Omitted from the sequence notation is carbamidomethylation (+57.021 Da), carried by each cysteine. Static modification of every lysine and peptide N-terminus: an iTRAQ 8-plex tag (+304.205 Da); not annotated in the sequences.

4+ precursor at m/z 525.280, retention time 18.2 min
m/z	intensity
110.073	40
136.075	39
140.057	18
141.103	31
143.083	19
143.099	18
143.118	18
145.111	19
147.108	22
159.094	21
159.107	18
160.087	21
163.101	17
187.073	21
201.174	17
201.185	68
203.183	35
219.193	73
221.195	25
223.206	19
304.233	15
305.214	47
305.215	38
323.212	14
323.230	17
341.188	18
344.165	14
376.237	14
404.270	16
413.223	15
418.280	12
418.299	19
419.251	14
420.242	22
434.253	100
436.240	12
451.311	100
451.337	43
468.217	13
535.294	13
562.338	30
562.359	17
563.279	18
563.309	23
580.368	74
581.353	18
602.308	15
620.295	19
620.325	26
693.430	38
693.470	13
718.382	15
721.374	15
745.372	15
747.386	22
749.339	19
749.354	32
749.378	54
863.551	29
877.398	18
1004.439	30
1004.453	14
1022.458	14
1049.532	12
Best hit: EEGEEGSAAAGLLEK (99%)
Molecular formula: C75[13C]14H148N22[15N]2O33
Theoretical neutral mass: 2097.1051 Da
Intensity explained: 28%
Bonds covered: 7 of 14
Stretches of unproven order: E2-G3, E5-S7, G11-L13
Ions assigned:
110.073	40	n/a
136.075	39	n/a
140.057	18	n/a
141.103	31	n/a
143.083	19	n/a
143.099	18	n/a
143.118	18	n/a
145.111	19	n/a
147.108	22	n/a
159.094	21	n/a
159.107	18	n/a
160.087	21	n/a
163.101	17	n/a
187.073	21	n/a
201.174	17	n/a
201.185	68	n/a
203.183	35	n/a
219.193	73	n/a
221.195	25	n/a
223.206	19	n/a
304.233	15	n/a
305.214	47	intact tag
305.215	38	n/a
323.212	14	n/a
323.230	17	n/a
341.188	18	n/a
344.165	14	n/a
376.237	14	n/a
404.270	16	n/a
413.223	15	n/a
418.280	12	n/a
418.299	19	n/a
419.251	14	n/a
420.242	22	n/a
434.253	100	b1
436.240	12	n/a
451.311	100	y1
451.337	43	n/a
468.217	13	n/a
535.294	13	a2
562.338	30	n/a
562.359	17	y2-H2O
563.279	18	n/a
563.309	23	n/a
580.368	74	y2
581.353	18	n/a
602.308	15	b3-H2O
620.295	19	n/a
620.325	26	b3
693.430	38	n/a
693.470	13	n/a
718.382	15	n/a
721.374	15	n/a
745.372	15	n/a
747.386	22	n/a
749.339	19	n/a
749.354	32	b4
749.378	54	n/a
863.551	29	y5
877.398	18	n/a
1004.439	30	n/a
1004.453	14	b7-H2O
1022.458	14	b7
1049.532	12	n/a

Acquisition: Biological source: Arachis hypogaea. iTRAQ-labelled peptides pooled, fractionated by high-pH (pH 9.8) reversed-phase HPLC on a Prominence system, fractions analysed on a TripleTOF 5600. Peptides were produced with trypsin as the protease. Spectra were acquired on TripleTOF 5600.